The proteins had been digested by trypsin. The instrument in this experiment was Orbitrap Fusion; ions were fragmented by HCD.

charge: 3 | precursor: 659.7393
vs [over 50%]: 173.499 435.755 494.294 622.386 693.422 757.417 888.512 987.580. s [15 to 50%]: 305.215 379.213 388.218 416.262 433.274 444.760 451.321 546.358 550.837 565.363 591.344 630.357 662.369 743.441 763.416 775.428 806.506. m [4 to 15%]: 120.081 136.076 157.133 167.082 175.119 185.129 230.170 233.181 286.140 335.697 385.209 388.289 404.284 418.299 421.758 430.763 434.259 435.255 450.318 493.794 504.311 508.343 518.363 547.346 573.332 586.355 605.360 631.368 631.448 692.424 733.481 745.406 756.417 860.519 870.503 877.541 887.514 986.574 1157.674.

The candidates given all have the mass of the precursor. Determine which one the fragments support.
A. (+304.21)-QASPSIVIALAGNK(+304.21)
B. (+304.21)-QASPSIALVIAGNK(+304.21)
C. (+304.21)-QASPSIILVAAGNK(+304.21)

A, sequence (+304.21)-QASPSIVIALAGNK(+304.21).

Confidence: 99%
Marked peaks: 451.321 y1 | 565.363 y2 | 622.386 y3 | 693.422 y4 | 806.506 y5 | 877.541 y6 | 433.274 b1 | 504.311 b2 | 591.344 b3 | 775.428 b5 | 888.512 b6 | 987.580 b7 | 605.360 y3-NH3 | 860.519 y6-NH3 | 430.763 y6-NH3(2+) | 573.332 b3-H2O | 757.417 b5-H2O | 870.503 b6-H2O | 157.133 IA-CO internal | 185.129 IA internal | 385.209 SPSI internal | 305.215 tag ion